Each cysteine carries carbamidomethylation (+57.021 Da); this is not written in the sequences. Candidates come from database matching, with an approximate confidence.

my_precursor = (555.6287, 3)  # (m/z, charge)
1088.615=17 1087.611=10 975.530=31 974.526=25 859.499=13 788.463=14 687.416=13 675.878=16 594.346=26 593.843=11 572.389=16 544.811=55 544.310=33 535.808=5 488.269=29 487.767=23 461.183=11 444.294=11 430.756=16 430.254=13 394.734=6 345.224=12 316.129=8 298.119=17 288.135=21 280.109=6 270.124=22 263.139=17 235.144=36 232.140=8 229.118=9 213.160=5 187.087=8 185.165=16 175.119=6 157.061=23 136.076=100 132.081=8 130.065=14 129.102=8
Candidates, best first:
* EWYVIDATDKVLGR [0.99]
Chemical formula: C76H117N19O23
Monoisotopic mass: 1663.8570 Da
Mass error: +4.4 ppm
Intensity explained: 66%
Cleavages seen: 12 of 13
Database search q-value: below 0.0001
Order not fixed by the main ion series: E1-W2
Labelled peaks: y1 = 175.12, y2 = 232.14, y3 = 345.22, y4 = 444.29, y5 = 572.39, y6 = 687.42, y7 = 788.46, y7^2 = 394.73, y8 = 859.50, y8^2 = 430.25, y9 = 974.53, y9^2 = 487.77, y10 = 1087.61, y10^2 = 544.31, y11^2 = 593.84, b2 = 316.13, b2-H2O = 298.12, b3-H2O = 461.18, a2 = 288.14, internal VI-CO = 185.17, internal VI = 213.16, internal ID = 229.12, internal YV-CO = 235.14, internal YV = 263.14, imm(Y) = 136.08, y9 iso1 = 975.53

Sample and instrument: The sample was prepared from Burkholderia sp. H5.7(2011). Sample conditions: strain: SRS-46; genome: SAMN08567954; material: cells; treatment: untreated (no uranium); dose: 0 µM uranium; time: 1 day; medium: 4 M medium with 0.04% yeast extract. Protease used: trypsin. MS used: Q Exactive.